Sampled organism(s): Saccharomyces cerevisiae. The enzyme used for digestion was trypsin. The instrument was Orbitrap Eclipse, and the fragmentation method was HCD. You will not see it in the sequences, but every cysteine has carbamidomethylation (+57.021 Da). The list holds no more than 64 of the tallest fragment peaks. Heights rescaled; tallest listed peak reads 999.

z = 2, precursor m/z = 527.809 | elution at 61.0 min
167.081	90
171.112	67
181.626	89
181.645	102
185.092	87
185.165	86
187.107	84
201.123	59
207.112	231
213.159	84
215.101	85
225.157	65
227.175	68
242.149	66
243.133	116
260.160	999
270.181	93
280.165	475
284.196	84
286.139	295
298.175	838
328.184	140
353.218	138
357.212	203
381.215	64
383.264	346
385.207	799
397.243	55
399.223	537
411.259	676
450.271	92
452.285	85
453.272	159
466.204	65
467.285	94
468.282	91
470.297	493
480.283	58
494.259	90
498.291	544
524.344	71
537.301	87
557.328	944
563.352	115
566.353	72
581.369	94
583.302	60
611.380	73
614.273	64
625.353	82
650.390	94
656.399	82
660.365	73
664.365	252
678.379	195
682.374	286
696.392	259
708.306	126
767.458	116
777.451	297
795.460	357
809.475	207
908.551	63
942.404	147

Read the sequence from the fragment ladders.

A neutral mass of 1053.603 Da follows from the precursor at m/z 527.809 with charge 2+.

From a start of water plus a proton (19.018), the y ions read from the C-terminal end:
y2 260.160: +241.142 = a gap that could be L/I + Q
y? 557.328: +297.168 = a gap, left open
y? 656.399: +99.071 = V
Gap from the last y ion to MH+: 398.21 = a gap, left open

From a start of one proton (1.007), the b ions read from the N-terminal end:
b2 171.112: +170.105 = a gap that could be A + V, or G + L/I
b3 284.196: +113.084 = L/I
b4 399.223: +115.027 = D
b5 498.291: +99.068 = V
b7 682.374: +184.083 = a gap that could be P + S
b8 795.460: +113.086 = L/I
b9 908.551: +113.091 = L/I
How far from the last b ion to MH+ minus water? 128.05 = Q

Together the steps give [170.105 Da]LDV[184.083 Da]LLQ, with each open stretch written as its mass. L = Leu or Ile.

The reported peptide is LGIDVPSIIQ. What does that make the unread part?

170.105 = LG (calculated 170.106)
184.083 = PS (calculated 184.085)
The whole peptide comes to 1053.607 Da, against 1053.603 measured.

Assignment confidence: 0.99
Peak labels: 171.112 (b(2)); 242.149 (y(2)-H2O); 243.133 (y(2)-NH3); 260.160 (y(2)); 280.165 (PSI-H2O internal); 284.196 (b(3)); 286.139 (GID internal); 298.175 (PSI internal); 328.184 (IDV internal); 381.215 (b(4)-H2O); 385.207 (GIDV internal); 397.243 (VPSI internal); 399.223 (b(4)); 411.259 (PSII internal); 470.297 (a(5)); 480.283 (b(5)-H2O); 498.291 (b(5)); 557.328 (y(5)); 656.399 (y(6)); 664.365 (b(7)-H2O); 682.374 (b(7)); 777.451 (b(8)-H2O); 795.460 (b(8)); 908.551 (b(9))